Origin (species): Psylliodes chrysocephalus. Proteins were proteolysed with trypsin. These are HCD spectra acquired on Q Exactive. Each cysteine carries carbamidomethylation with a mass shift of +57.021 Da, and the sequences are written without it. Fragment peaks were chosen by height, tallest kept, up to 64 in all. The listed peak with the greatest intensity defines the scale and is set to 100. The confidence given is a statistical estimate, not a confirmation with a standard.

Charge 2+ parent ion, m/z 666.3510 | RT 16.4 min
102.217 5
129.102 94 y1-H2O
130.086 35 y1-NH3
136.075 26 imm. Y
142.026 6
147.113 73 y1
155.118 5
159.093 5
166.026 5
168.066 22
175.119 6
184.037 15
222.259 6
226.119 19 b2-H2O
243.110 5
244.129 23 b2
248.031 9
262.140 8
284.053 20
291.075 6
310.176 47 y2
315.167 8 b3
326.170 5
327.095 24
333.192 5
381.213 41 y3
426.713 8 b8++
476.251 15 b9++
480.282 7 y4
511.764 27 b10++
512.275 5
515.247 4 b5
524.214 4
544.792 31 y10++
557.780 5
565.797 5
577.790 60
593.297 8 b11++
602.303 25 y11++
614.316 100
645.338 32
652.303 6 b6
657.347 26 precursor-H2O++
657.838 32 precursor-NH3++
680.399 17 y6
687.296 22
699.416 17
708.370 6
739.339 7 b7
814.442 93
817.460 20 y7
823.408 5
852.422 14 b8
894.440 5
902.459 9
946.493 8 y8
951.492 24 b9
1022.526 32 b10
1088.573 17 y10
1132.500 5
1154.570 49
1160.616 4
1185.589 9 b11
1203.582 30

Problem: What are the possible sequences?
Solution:
* KDAAEHSLVAYK (0.99)

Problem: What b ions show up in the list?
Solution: b2, b3, b5, b6, b7, b8, b9, b10 and b11.

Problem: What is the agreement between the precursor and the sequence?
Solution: The deviation from the calculated m/z of 666.3513 is -0.5 ppm.